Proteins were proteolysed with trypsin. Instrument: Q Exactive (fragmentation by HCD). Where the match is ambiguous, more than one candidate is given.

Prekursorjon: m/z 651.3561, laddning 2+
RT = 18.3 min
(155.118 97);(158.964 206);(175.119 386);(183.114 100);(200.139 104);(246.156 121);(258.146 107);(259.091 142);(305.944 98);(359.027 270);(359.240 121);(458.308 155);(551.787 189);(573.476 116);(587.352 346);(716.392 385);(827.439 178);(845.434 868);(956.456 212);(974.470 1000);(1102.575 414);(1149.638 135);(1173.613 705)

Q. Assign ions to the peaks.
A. 175.119 [y1], 183.114 [b2-17], 200.139 [b2], 246.156 [y2], 258.146 [internal KE], 259.091 [internal EE], 359.240 [y3], 458.308 [y4], 551.787 [y9^2], 587.352 [y5], 716.392 [y6], 845.434 [y7], 974.470 [y8], 1102.575 [y9], 1173.613 [y10]

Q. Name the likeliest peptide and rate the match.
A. KAKEEEEVIAR - 99%

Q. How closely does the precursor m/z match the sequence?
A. That is an error of -0.8 ppm, since the calculated m/z is 651.3566.

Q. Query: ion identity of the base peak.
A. The ion y8 accounts for m/z 974.470: the last 8 residues (EEEEVIAR), charge 1+.

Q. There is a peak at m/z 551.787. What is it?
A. m/z 551.787 corresponds to y9^2, i.e. the last 9 residues (KEEEEVIAR), charge 2+.

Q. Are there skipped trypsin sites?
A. It contains 2, located after K1 and K3.